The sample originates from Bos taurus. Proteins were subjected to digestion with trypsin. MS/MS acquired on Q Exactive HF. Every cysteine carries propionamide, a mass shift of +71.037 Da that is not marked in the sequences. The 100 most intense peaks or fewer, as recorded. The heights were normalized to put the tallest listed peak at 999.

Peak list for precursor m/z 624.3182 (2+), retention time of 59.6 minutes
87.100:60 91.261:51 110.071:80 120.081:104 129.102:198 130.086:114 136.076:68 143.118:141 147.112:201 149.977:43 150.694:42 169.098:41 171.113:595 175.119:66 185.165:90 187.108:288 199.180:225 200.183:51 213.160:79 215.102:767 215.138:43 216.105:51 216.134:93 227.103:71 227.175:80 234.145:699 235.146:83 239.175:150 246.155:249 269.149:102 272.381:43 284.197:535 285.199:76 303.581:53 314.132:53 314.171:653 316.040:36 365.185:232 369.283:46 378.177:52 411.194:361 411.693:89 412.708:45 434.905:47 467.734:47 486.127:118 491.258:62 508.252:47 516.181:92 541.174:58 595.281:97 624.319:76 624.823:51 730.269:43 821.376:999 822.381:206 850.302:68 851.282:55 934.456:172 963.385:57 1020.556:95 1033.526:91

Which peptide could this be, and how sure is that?
DVVLPESFDAR
Assignment confidence: confident, 99%
Other candidates: none found

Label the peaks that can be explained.
175.119,y(1)
246.155,y(2)
508.252,y(4)
595.281,y(5)
821.376,y(7)
411.194,y(7)^2+
934.456,y(8)
467.734,y(8)^2+
1033.526,y(9)
215.102,b(2)
314.171,b(3)
187.108,a(2)
624.319,precursor^2+
185.165,int VL-28
213.160,int VL
227.103,int PE
314.132,int PES
120.081,imm(F)
216.105,b(2) iso1
411.693,y(7)^2+ iso1
624.823,precursor^2+ iso1
822.381,y(7) iso1